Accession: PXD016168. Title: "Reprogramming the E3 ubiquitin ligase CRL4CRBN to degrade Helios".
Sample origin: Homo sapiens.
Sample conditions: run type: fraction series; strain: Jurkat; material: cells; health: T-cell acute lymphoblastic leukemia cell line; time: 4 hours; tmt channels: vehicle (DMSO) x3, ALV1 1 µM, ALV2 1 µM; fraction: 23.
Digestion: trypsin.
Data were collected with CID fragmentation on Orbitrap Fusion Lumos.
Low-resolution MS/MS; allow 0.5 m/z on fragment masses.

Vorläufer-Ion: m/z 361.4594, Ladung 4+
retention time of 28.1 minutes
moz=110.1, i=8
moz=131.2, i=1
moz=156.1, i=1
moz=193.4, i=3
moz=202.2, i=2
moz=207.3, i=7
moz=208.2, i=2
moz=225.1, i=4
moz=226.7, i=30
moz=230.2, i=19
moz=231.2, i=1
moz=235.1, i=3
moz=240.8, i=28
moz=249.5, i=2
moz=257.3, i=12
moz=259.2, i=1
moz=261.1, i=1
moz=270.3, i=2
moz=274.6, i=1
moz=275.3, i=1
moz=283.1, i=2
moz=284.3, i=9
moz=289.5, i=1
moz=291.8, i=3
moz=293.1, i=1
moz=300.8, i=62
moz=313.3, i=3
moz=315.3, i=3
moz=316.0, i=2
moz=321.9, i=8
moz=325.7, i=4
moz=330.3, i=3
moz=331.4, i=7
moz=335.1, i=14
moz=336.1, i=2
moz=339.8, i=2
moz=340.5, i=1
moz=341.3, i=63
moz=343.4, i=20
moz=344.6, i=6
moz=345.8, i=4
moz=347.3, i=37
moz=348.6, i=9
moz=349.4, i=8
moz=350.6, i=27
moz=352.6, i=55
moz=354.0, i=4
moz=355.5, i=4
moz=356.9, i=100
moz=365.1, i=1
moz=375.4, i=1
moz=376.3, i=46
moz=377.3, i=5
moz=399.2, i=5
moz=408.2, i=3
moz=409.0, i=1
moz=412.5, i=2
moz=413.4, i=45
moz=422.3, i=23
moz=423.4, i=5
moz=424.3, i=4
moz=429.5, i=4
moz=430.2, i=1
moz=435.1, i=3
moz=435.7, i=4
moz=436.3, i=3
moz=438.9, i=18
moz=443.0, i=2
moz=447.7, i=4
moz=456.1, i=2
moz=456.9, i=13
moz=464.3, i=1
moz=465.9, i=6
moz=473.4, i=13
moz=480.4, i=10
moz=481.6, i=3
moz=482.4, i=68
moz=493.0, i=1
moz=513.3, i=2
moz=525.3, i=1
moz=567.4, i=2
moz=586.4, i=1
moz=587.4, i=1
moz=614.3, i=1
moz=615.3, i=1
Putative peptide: [TMT6plex]-LHSFESHK[TMT6plex]
Estimated confidence: 0.99
Elemental formula: C60[13C]8H105N15[15N]2O17
Calculated monoisotopic mass: 1441.8083 Da
Error: +0.1 ppm
Share of listed intensity explained: 43%
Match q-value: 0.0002
Protein match: Histone-binding protein RBBP4 (RBBP4, Q09028)
Location: 310-317
Order taken from the database: F4-E5
What each peak is: y6++ at 482.4; y3++ at 300.8; y1 at 376.3; b5-H2O++ at 413.4; b2++ at 240.8; b5++ at 422.3; b1 at 343.4; y5++ at 438.9; b6-H2O++ at 456.9; y6-H2O++ at 473.4; y2++ at 257.3; b2 at 480.4; b3++ at 284.3; immonium H at 110.1; y1 isotope at 377.3; a1 at 315.3; b2 isotope at 481.6; b3 at 567.4